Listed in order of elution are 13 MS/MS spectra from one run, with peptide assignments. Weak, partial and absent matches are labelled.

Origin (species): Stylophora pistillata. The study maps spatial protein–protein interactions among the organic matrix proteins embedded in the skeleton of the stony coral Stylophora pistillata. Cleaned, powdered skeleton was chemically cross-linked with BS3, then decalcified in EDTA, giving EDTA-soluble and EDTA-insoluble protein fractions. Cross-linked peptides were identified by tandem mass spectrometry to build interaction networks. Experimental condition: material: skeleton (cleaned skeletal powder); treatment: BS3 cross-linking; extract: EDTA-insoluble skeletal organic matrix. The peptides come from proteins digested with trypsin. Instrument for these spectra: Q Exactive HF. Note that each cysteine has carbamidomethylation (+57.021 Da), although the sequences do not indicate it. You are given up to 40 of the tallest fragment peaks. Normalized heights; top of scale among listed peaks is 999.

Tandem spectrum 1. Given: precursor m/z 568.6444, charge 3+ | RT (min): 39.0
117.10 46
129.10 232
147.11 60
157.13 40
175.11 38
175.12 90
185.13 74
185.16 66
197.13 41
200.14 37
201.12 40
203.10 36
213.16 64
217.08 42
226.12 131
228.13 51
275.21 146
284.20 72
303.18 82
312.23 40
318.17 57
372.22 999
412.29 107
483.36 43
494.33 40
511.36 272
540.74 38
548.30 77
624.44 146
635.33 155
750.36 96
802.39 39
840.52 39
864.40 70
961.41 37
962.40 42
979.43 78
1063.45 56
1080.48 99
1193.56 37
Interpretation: KALVVITDNN(+0.98)SGTDKK (prob. 99%)
Theoretical neutral mass: 1702.9101 Da; Error: +0.7 ppm
Identified fragments: y3-H2O (372.22) | b5 (511.36) | y1-H2O (129.10) | y6 (635.33) | y2 (275.21) | b6 (624.44) | b4 (412.29) | y10 (1080.48) | y7 (750.36) | y9 (979.43) | y5 (548.30) | int(AL) (185.13) | int(ALV) (284.20) | y8 (864.40) | int(LV-CO) (185.16) | int(LV) (213.16) | y1 (147.11) | y6++ (318.17) | y10-NH3 (1063.45) | a5 (483.36) | int(TD) (217.08) | y9-NH3 (962.40) | int(LVV) (312.23) | b5-NH3 (494.33) | int(AL-CO) (157.13) | b8 (840.52) | y10++ (540.74) | b2 (200.14) | y11 (1193.56)

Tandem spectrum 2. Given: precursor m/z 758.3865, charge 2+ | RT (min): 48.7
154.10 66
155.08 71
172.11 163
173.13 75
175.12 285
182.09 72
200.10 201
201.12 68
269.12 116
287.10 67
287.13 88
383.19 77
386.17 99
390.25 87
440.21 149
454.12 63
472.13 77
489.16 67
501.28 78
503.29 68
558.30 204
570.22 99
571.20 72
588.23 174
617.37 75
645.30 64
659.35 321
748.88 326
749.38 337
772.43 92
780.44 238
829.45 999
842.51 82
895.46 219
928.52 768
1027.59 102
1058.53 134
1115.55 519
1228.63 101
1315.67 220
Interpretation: DSN(+0.98)GNVVGLTGPTQR (prob. 90%)
Theoretical neutral mass: 1514.7325 Da; Error: +17.1 ppm
Identified fragments: y8 (829.45) | y9 (928.52) | y6 (659.35) | y1 (175.12) | y5 (558.30) | b6 (588.23) | y10 (1027.59) | b6-H2O (570.22) | int(N(+0.98)GNV) (386.17) | y7 (772.43) | y4 (501.28) | b5-NH3 (472.13) | b6-NH3 (571.20) | int(GP) (155.08) | b5 (489.16) | int(N(+0.98)GN) (287.10)

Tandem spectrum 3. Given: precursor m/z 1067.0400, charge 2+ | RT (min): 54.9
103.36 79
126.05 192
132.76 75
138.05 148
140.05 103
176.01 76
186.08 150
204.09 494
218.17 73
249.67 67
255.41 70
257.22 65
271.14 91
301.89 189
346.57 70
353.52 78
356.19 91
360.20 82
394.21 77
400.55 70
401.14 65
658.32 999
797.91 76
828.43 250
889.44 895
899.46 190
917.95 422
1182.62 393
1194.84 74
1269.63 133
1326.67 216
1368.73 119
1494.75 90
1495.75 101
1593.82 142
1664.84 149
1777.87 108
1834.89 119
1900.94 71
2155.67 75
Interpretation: GLQGP(+15.99)P(+15.99)GPAGSP(+15.99)GLAGLP(+15.99)GQQGR (prob. 75%); another sequence or form (prob. 25%)
Identified fragments: y6 (658.32) | y19++ (889.44) | y20++ (917.95) | y12 (1182.62) | y8 (828.43) | y14 (1326.67) | y9 (899.46) | y18 (1664.84) | y13 (1269.63) | y20 (1834.89) | y19 (1777.87) | y16 M+1 (1495.75) | b4 (356.19) | y16 (1494.75) | y3 (360.20)

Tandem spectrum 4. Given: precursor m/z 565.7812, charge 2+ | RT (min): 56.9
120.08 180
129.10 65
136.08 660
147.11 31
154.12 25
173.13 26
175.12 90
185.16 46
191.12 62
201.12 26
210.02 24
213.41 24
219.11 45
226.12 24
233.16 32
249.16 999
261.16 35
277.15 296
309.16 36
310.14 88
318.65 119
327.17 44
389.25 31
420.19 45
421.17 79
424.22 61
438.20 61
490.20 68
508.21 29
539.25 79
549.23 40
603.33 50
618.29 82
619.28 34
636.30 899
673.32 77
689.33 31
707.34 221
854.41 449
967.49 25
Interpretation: YIFAPTQM(+31.99)K (prob. 90%)
Theoretical neutral mass: 1129.5478 Da; Error: +0.1 ppm
Identified fragments: a2 (249.16) | y5 (636.30) | immonium Y (136.08) | y7 (854.41) | b2 (277.15) | y6 (707.34) | immonium F (120.08) | y5++ (318.65) | y2 (310.14) | y5-H2O (618.29) | y3-NH3 (421.17) | y4 (539.25) | int(PTQM(+31.99)) (490.20) | y1-H2O (129.10) | int(FA-CO) (191.12) | y3 (438.20) | b3 (424.22) | int(FA) (219.11) | y3-H2O (420.19) | int(PTQ) (327.17) | int(PTQ-H2O) (309.16) | int(IF) (261.16) | y5-NH3 (619.28) | int(IF-CO) (233.16) | y1 (147.11) | y6-H2O (689.33) | y8 (967.49)

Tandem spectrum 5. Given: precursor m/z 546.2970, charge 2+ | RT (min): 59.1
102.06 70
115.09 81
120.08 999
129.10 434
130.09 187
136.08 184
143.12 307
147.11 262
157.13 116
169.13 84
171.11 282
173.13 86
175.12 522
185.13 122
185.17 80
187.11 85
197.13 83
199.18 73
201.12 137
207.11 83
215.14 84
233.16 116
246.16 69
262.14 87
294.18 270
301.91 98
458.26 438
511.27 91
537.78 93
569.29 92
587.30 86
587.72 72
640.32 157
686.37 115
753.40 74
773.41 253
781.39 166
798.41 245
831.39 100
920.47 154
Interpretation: VAFSVEPVDK isolated at M+1 (prob. 99%)
Theoretical neutral mass: 1089.5706 Da
Identified fragments: immonium F (120.08) | y4 (458.26) | y1-H2O (129.10) | a2 (143.12) | b2 (171.11) | y1 (147.11) | y7 (773.41) | y1-NH3 (130.09) | y8 (920.47) | y6 (686.37) | y5-H2O (569.29) | y2 (262.14) | y5 (587.30) | int(SV) (187.11) | int(PV-CO) (169.13) | int(PV) (197.13) | immonium E (102.06)

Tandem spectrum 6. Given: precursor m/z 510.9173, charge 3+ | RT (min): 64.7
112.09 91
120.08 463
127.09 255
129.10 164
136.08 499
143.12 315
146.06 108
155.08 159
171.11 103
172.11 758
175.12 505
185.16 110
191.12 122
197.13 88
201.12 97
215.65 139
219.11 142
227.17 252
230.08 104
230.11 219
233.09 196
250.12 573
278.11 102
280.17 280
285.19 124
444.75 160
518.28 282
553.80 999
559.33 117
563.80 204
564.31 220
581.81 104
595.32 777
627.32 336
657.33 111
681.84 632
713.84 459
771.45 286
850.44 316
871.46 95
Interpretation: NYM(+15.99)AFTLDEVRR (prob. 99%)
Theoretical neutral mass: 1529.7297 Da; Error: +0.3 ppm
Identified fragments: y9++ (553.80) | y10-CH4SO++ (595.32) | a2 (250.12) | y1 (175.12) | immonium Y (136.08) | immonium F (120.08) | y10++ (627.32) | y8++ (518.28) | y4++ (280.17) | y7++ (444.75) | int(AF) (219.11) | y3++ (215.65) | int(AF-CO) (191.12) | y4 (559.33) | y5-NH3 (657.33) | b2 (278.11) | y7-NH3 (871.46) | immonium R-NH3 (112.09)

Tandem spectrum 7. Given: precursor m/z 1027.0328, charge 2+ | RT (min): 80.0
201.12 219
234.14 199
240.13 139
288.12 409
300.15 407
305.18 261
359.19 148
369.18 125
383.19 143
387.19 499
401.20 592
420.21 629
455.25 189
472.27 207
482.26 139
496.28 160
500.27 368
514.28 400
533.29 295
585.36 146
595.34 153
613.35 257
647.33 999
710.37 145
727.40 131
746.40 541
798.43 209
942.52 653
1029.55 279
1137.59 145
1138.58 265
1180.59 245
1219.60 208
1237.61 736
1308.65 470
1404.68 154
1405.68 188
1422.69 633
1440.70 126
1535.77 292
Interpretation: no reliable match

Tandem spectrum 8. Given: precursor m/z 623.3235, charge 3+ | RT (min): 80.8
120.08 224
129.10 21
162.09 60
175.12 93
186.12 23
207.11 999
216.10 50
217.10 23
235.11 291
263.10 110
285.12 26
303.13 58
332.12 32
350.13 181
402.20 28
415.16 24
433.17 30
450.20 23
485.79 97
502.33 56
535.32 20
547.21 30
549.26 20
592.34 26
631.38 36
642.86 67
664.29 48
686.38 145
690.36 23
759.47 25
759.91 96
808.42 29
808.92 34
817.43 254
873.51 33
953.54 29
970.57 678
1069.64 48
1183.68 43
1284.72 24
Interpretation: SFDFSTNVPNKT(+27.99)TLIR (prob. 85%); another sequence or form (prob. 15%)
Theoretical neutral mass: 1866.9476 Da; Error: +0.6 ppm
Identified fragments: a2 (207.11) | y8 (970.57) | b2 (235.11) | y14++ (817.43) | immonium F (120.08) | b3 (350.13) | y12++ (686.38) | int(FD) (263.10) | y8++ (485.79) | y13++ (759.91) | y1 (175.12) | y11++ (642.86) | int(STN) (303.13) | y4 (502.33) | int(TN) (216.10) | y9 (1069.64) | y10 (1183.68) | y5 (631.38) | y14-NH3++ (808.92) | y7 (873.51) | b3-H2O (332.12) | y8-NH3 (953.54) | y14-H2O++ (808.42) | int(STNV) (402.20) | y10++ (592.34) | int(STN-H2O) (285.12) | y6 (759.47) | y11 (1284.72) | int(FSTN) (450.20) | b2-H2O (217.10) | y9++ (535.32)

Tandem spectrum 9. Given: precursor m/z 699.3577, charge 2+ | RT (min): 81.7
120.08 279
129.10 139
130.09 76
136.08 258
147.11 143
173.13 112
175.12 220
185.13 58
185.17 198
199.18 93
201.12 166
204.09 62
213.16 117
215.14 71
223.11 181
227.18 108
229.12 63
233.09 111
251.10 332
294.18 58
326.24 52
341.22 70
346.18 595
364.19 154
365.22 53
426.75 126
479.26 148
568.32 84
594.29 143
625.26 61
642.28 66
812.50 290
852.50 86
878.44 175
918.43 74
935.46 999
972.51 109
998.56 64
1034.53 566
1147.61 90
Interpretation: YSIVGGN(+0.98)INNAFK (prob. 50%); YSIVGGNIN(+0.98)NAFK (prob. 45%)
Identified fragments (best match): y9 (935.46) | b3-H2O (346.18) | y10 (1034.53) | b2 (251.10) | immonium F (120.08) | immonium Y (136.08) | int(IV-CO) (185.17) | a2 (223.11) | y8 (878.44) | int(SI) (201.12) | b3 (364.19) | y4 (479.26) | y1 (147.11) | y1-H2O (129.10) | int(IV) (213.16) | int(SI-CO) (173.13) | b2-H2O (233.09) | y11 (1147.61) | y1-NH3 (130.09) | y9-NH3 (918.43) | int(N(+0.98)I) (229.12) | y2 (294.18) | y3 (365.22)

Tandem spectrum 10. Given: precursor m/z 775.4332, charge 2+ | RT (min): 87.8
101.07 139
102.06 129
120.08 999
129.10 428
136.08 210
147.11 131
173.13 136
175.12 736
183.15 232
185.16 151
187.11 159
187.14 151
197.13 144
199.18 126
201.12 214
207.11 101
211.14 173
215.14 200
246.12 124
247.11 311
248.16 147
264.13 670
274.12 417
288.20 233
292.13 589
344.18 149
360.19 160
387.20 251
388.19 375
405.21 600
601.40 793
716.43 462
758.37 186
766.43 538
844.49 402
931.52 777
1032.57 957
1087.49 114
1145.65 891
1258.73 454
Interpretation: QYILTSQN(+0.98)SLIIR (prob. 99%)
Theoretical neutral mass: 1548.8512 Da; Error: +0.4 ppm
Identified fragments: y9 (1032.57) | y10 (1145.65) | y5 (601.40) | y8 (931.52) | y1 (175.12) | a2 (264.13) | b3 (405.21) | b2 (292.13) | prec-H2O++ (766.43) | y6 (716.43) | y11 (1258.73) | b2-H2O (274.12) | y7 (844.49) | b3-NH3 (388.19) | b3-H2O (387.20) | y2 (288.20) | int(SL) (201.12) | immonium Y (136.08) | int(LT) (215.14) | int(LT-CO) (187.14) | int(LT-H2O) (197.13) | a1 (101.07) | int(SL-CO) (173.13)

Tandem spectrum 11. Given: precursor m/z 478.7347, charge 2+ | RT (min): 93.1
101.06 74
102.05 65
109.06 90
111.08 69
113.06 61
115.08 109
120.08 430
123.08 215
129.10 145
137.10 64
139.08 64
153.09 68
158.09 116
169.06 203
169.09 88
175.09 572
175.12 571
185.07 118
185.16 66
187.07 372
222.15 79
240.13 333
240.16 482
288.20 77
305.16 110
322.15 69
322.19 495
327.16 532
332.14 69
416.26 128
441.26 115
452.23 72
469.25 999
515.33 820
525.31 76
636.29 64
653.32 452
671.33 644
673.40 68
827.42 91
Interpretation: EGVW(+15.99)FFR (prob. 90%)
Theoretical neutral mass: 955.4552 Da; Error: -0.4 ppm
Identified fragments: y3 (469.25) | y4 (671.33) | y1 (175.12) | y2 (322.19) | y4-H2O (653.32) | immonium F (120.08) | b2 (187.07) | b2-H2O (169.06) | y1-NH3 (158.09) | y2-NH3 (305.16) | y6 (827.42) | y3-NH3 (452.23) | a1 (102.05)

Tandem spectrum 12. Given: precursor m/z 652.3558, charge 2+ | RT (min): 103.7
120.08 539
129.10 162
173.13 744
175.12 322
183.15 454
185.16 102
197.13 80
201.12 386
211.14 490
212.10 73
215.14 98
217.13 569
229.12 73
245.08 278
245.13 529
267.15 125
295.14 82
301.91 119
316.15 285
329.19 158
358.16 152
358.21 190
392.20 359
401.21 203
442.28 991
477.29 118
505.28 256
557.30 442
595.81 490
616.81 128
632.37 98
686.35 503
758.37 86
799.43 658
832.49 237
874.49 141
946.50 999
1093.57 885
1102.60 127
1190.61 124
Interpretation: LPFFLEN(+0.98)LGPR (prob. 95%)
Theoretical neutral mass: 1302.6972 Da; Error: -0.1 ppm
Identified fragments: y8 (946.50) | y4 (442.28) | y9 (1093.57) | y7 (799.43) | int(PF-CO) (217.13) | immonium F (120.08) | int(PF) (245.13) | y6 (686.35) | b2 (211.14) | y10++ (595.81) | a2 (183.15) | y5 (557.30) | int(N(+0.98)L-CO) (201.12) | int(PFF) (392.20) | y1 (175.12) | int(EN(+0.98)) (245.08) | b4 (505.28) | b3 (358.21) | y3 (329.19) | int(LEN(+0.98)) (358.16) | int(FF-CO) (267.15) | y10 (1190.61) | a4 (477.29) | int(FF) (295.14) | int(N(+0.98)L) (229.12)

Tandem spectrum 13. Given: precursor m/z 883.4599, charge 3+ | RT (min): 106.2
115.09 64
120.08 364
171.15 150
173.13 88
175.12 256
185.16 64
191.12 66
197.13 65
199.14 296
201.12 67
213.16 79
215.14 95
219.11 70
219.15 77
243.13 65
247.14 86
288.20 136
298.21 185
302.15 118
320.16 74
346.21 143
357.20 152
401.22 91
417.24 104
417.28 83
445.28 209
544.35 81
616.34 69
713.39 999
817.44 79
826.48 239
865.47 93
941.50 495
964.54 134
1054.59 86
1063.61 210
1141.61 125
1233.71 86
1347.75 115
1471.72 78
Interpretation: VVVFVTDGVNFGGTDSLDLPAQELR (prob. 75%); another sequence or form (prob. 25%)
Identified fragments: y6 (713.39) | y8 (941.50) | immonium F (120.08) | b2 (199.14) | y1 (175.12) | y7 (826.48) | b4 (445.28) | b3 (298.21) | y6++ (357.20) | a2 (171.15) | int(VVF) (346.21) | y2 (288.20) | y10 (1141.61) | y3 (417.24) | int(EL-CO) (215.14) | int(VT-CO) (173.13) | int(VF) (247.14) | y9 (1054.59) | a4 (417.28) | b5 (544.35) | b8 (817.44) | y14 (1471.72) | int(VF-CO) (219.15) | y5 (616.34) | int(VT) (201.12) | int(EL) (243.13)